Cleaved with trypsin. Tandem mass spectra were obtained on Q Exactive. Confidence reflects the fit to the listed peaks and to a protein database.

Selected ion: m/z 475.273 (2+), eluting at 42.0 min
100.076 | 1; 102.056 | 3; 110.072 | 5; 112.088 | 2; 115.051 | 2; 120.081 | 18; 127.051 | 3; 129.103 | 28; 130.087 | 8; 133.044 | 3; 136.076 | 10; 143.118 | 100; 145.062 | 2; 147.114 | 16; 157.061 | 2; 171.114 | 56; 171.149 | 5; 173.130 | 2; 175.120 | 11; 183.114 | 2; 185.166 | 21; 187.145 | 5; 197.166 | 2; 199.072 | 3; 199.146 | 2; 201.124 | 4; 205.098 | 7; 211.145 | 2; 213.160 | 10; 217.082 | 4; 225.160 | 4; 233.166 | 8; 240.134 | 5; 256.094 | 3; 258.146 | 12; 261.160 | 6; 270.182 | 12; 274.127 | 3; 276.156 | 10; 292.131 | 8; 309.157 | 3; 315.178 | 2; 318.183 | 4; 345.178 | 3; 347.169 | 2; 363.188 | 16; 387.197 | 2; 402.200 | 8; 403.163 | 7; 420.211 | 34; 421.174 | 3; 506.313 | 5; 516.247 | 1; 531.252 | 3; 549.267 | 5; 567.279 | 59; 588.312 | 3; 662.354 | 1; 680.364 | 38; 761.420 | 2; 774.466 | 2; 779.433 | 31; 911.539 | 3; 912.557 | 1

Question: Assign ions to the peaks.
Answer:
mz,ion
147.114,y1 +K
276.156,y2 +E
363.188,y3 +S
420.211,y4 +G
567.279,y5 +F
680.364,y6 +L
779.433,y7 +V
171.114,b2 +AV
270.182,b3 +V
129.103,y1-18
130.087,y1-17
258.146,y2-18
345.178,y3-18
402.200,y4-18
549.267,y5-18
662.354,y6-18
761.420,y7-18
143.118,a2
127.051,internal-GS-18
145.062,internal-GS
171.149,internal-VV-28
185.166,internal-VL-28
199.072,internal-SE-18
199.146,internal-VV
205.098,internal-FG
213.160,internal-VL
217.082,internal-SE
233.166,internal-LF-28
261.160,internal-LF
292.131,internal-FGS
318.183,internal-LFG
421.174,internal-FGSE
102.056,imm(E)
120.081,imm(F)

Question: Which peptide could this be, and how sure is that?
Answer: AVVLFGSEK
Reliability: almost certain, 99%